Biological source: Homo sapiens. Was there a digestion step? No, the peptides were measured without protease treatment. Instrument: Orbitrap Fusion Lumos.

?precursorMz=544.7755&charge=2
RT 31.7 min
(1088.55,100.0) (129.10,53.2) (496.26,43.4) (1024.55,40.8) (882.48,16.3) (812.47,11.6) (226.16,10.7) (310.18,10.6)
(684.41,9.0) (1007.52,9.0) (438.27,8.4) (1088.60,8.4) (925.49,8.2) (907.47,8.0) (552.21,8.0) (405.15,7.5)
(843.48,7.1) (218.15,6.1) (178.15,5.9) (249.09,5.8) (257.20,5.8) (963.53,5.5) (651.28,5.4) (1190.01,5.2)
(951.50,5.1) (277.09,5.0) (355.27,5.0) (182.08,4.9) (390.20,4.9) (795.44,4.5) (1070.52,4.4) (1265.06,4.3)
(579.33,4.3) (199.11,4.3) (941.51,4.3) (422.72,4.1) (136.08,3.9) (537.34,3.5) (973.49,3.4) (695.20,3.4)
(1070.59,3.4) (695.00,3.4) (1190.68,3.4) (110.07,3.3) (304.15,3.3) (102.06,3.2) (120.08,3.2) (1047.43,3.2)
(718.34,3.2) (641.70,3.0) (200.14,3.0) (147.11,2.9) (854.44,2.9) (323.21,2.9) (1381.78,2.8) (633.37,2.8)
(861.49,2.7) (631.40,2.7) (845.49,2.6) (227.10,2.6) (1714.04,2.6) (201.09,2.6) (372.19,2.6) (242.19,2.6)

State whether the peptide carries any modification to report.
Yes, it is modified: oxidation on M1.

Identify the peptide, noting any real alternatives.
M[+15.9949]EQFVKKY [99%]

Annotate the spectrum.
- 102.06: immonium E
- 120.08: immonium F
- 136.08: immonium Y
- 182.08: y1
- 249.09: a2
- 277.09: b2
- 310.18: y2
- 405.15: b3
- 438.27: y3
- 537.34: y4
- 552.21: b4
- 651.28: b5
- 684.41: y5
- 795.44: y6-NH3
- 812.47: y6
- 843.48: b7-CH4SO
- 907.47: b7
- 941.51: y7
- 1088.55: p